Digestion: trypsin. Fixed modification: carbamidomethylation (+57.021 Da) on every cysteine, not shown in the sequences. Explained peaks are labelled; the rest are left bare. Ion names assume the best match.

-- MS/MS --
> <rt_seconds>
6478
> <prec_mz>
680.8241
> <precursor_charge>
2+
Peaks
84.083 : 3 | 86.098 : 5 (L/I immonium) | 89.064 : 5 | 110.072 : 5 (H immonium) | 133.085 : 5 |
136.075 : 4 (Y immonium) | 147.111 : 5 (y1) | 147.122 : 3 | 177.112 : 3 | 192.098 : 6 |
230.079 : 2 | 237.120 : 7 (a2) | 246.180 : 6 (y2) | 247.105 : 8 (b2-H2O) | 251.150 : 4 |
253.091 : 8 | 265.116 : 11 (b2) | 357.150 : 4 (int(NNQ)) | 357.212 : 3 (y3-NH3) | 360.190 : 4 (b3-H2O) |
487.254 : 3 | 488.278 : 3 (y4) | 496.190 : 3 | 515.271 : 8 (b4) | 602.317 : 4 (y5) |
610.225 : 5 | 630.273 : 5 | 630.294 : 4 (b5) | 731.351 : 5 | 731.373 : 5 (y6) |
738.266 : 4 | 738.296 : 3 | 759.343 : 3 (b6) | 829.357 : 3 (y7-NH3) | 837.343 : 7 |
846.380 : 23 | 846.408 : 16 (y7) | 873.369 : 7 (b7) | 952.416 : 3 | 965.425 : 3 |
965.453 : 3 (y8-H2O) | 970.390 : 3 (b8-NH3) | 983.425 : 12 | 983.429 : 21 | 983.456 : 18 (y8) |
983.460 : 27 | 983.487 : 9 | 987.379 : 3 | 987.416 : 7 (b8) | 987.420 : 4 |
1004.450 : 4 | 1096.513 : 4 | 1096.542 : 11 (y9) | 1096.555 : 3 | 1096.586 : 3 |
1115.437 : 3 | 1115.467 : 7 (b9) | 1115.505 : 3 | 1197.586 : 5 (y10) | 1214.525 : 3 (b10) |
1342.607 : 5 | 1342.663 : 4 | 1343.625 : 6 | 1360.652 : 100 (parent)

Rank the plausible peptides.
YTIHDENNQVK
P(correct): 98%

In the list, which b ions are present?
b2, b4, b5, b6, b7, b8, b9 and b10.

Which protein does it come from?
Small ribosomal subunit protein uS17 (rpsQ, P66449, Helicobacter pylori), residues 47 to 57.

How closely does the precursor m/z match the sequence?
Calculation gives m/z 680.8282, hence an error of -6.1 ppm.

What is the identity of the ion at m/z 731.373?
m/z 731.373 represents y6, namely the last 6 residues (ENNQVK), charge 1+.